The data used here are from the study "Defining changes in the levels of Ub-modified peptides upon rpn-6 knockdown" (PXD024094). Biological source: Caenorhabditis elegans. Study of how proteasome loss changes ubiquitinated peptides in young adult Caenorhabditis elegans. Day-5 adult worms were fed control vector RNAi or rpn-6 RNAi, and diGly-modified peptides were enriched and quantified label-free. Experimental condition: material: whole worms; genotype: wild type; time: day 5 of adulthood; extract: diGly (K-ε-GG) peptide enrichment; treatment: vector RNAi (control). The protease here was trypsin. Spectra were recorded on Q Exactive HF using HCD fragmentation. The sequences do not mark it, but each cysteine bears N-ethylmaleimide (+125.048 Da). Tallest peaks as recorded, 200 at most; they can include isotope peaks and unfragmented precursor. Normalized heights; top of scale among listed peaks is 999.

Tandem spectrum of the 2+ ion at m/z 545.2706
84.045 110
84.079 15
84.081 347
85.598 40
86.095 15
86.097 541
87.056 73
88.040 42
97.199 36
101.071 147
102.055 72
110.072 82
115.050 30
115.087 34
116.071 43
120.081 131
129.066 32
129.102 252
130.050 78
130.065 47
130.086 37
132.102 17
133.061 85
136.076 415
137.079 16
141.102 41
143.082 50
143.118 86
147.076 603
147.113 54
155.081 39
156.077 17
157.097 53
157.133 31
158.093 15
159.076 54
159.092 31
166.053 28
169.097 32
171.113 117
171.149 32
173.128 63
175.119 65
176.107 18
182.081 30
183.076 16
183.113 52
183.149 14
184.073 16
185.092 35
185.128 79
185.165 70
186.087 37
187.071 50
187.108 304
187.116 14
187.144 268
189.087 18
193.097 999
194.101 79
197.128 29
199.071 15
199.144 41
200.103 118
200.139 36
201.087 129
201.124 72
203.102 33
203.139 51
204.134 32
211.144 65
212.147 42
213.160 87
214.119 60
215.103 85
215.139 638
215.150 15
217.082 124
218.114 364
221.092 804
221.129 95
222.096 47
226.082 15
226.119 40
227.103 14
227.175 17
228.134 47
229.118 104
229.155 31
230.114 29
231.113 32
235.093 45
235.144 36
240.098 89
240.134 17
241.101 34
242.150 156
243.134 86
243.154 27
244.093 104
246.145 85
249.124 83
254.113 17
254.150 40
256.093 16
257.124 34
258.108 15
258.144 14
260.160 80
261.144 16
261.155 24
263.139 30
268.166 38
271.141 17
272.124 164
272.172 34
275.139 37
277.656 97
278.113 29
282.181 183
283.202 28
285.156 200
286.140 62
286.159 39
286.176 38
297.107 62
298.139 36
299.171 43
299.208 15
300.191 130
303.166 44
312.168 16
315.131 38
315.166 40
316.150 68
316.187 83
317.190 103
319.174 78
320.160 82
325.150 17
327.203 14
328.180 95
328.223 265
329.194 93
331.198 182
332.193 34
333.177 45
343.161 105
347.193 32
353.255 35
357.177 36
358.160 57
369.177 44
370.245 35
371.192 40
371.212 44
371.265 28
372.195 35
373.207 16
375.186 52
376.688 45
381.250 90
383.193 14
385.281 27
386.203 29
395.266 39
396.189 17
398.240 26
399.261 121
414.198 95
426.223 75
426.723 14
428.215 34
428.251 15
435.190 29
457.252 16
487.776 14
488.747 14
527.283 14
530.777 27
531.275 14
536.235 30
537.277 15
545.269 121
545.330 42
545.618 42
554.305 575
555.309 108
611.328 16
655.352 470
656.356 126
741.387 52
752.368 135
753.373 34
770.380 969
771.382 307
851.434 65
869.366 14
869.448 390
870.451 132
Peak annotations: 175.119 (y1 +R); 272.172 (y2 +P); 329.194 (y3 +G); 457.252 (y4 +Q); 554.305 (y5 +P); 277.656 (y5++); 655.352 (y6 +T); 328.180 (y6++); 770.380 (y7 +D); 869.448 (y8 +V); 221.092 (b2 +GY); 320.160 (b3 +V); 435.190 (b4 +D); 536.235 (b5 +T); 158.093 (y1-NH3); 312.168 (y3-NH3); 537.277 (y5-NH3); 319.174 (y6-H2O++); 752.368 (y7-H2O); 376.688 (y7-H2O++); 851.434 (y8-H2O); 426.223 (y8-H2O++); 193.097 (a2); 545.269 (p++); 298.139 (internal VDT-H2O); 316.150 (internal VDT); 84.045 (Imm-Q-NH3); 88.040 (Imm-D); 101.071 (Imm-Q); 136.076 (Imm-Y); 137.079 (Imm-Y M+1); 194.101 (a2 M+1); 222.096 (b2 M+1); 426.723 (y8-H2O++ M+1); 555.309 (y5 M+1); 656.356 (y6 M+1); 753.373 (y7-H2O M+1); 771.382 (y7 M+1); 870.451 (y8 M+1)
Sequences that fit: {"GYVDTPQGPR": "99%"}
PTMs: none | Chemical formula: C47H72N14O16 | Calculated mass: 1088.5251 Da | Error: +1.4 ppm | Backbone bonds with an ion: 8 of 9 | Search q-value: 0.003 | Protein: Large ribosomal subunit protein uL3 (rpl-3, P50880) | Protein's organism: Caenorhabditis elegans | Neutral mass: 1088.527 Da